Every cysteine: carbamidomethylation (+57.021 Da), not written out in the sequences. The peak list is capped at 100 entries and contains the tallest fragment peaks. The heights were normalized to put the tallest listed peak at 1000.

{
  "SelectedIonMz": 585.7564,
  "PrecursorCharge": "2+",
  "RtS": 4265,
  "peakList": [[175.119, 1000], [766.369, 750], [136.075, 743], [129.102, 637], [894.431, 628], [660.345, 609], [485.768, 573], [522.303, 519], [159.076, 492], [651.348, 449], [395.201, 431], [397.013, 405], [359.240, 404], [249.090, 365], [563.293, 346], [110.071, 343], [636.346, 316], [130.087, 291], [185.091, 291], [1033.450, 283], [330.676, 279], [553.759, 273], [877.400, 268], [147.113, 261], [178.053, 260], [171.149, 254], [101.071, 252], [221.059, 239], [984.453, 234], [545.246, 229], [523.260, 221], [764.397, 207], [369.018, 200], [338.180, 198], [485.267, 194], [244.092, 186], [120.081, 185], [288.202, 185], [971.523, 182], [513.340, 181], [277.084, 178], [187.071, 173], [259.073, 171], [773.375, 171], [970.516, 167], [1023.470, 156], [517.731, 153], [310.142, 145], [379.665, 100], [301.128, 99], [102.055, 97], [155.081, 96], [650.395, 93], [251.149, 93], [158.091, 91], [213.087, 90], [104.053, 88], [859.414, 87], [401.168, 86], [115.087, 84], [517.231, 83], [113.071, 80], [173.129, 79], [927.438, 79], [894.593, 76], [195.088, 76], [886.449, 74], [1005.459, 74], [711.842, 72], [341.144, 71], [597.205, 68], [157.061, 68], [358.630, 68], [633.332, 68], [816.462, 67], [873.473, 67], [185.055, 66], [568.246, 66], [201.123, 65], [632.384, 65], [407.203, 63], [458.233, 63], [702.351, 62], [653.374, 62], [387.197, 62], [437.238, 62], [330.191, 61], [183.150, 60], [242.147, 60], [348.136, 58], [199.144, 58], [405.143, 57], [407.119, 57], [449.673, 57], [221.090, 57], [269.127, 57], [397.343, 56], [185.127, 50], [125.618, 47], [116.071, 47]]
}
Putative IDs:
1) M[Oxidation]EQDEYALR (prob. 99%)
Modified residues: oxidation on M1; Chemical formula: C48H75N13O19S; Precursor mass error: -3.4 ppm; Intensity explained: 36%; Backbone bonds with an ion: 8 of 8; Taxon: Mus musculus; Measured neutral mass: 1169.498 Da; Order not shown by the fragments: none
Annotated peaks:
101.07: Imm-Q
102.06: Imm-E
104.05: Imm-M
136.08: Imm-Y
158.09: y1-NH3
175.12: y1
213.09: b2-CH4SO
249.09: a2
259.07: b2-H2O
277.08: b2
288.20: y2
341.14: b3-CH4SO
359.24: y3
405.14: b3
522.30: y4
553.76: p-CH4SO^2+
633.33: y5-H2O
651.35: y5
766.37: y6
877.40: y7-NH3
894.43: y7
1005.46: y8-H2O
1023.47: y8

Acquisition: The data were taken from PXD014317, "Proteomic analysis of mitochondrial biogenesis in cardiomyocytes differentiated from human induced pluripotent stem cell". The study's record names Homo sapiens and Mus musculus. Experimental condition: material: heart; time: adult (90 days); extract: mitochondria-enriched protein extract. The protease here was trypsin. Which instrument? Q Exactive.